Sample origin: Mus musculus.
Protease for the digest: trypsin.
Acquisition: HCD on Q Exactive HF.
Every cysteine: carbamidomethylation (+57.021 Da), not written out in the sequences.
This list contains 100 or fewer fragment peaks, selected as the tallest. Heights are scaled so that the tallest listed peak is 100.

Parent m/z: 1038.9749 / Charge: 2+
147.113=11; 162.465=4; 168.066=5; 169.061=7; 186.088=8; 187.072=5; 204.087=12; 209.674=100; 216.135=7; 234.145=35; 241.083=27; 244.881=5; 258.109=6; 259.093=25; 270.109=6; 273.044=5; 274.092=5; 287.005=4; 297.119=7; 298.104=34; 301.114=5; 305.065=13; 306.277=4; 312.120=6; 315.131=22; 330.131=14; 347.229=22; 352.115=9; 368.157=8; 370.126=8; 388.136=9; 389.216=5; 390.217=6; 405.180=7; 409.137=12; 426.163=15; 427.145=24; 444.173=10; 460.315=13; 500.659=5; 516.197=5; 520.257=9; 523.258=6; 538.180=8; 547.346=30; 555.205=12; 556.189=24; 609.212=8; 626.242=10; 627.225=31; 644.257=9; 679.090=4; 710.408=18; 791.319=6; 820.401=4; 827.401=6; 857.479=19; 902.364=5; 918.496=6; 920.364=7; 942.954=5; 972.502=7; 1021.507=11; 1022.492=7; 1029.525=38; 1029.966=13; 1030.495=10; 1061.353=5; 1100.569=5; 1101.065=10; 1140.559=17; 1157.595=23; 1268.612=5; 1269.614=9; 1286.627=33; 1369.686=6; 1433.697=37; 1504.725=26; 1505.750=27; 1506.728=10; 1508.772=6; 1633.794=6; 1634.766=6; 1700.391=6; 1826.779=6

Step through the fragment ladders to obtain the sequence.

With a charge of 2+, the precursor at m/z 1038.9749 amounts to 2075.935 Da as a neutral molecule.

Take water plus a proton (19.018) as the start and read the y series from the C-terminus:
y1 147.113: +128.095 = K
y2 234.145: +87.032 = S
y3 347.229: +113.084 = L/I
y4 460.315: +113.086 = L/I
y5 547.346: +87.031 = S
y6 710.408: +163.062 = Y
y7 857.479: +147.071 = F
y8 972.502: +115.023 = D
y9 1029.525: +57.023 = G
y10 1157.595: +128.070 = Q
y11 1286.627: +129.032 = E
y12 1433.697: +147.070 = F
y13 1504.725: +71.028 = A
Last y -> MH+ (whole peptide): 572.22 = a gap of unknown composition

The b series goes from the N-terminus, and its starting value is a proton (1.007):
b2 186.088: +185.081 = a gap (could be A + N, or G + Q, in either order)
b3 315.131: +129.043 = E
b4 444.173: +129.042 = E
b6 644.257: +200.084 = a gap (could be A + E, in either order)
b7 791.319: +147.062 = F
b8 920.364: +129.045 = E

Joining the ladders at b 444.173 and y 1504.725: 129.05 = E

Reading, N- to C-terminus: [185.081 Da]EEEAFEQGDFYSLLSK (unresolved stretches are given as masses). I and L are not distinguished.

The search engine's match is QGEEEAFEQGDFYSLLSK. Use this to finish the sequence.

- QG: calculated 185.080, observed 185.081
Peptide mass: 2075.932 Da (calculated).

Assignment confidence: 99%
Fragment ions: y1 147.113, b2-NH3 169.061, b2 186.088, int GE 187.072, y2-H2O 216.135, y2 234.145, int EE-H2O 241.083, int EQ 258.109, int EE 259.093, b3-H2O 297.119, b3-NH3 298.104, int QGD 301.114, int EEA-H2O 312.120, b3 315.131, int EEA 330.131, y3 347.229, int EEE-H2O 370.126, int EEE 388.136, int FEQ 405.180, b4-H2O 426.163, b4-NH3 427.145, b4 444.173, y4 460.315, y5 547.346, b5-H2O 555.205, b5-NH3 556.189, b6-H2O 626.242, b6-NH3 627.225, b6 644.257, y6 710.408, b7 791.319, y7 857.479, b8-H2O 902.364, b8 920.364, y8 972.502, y9 1029.525, parent-H2O^2+ 1029.966, y10-NH3 1140.559, y10 1157.595, y11-H2O 1268.612, y11-NH3 1269.614, y11 1286.627, y12 1433.697, y13 1504.725, y14 1633.794, b16-NH3 1826.779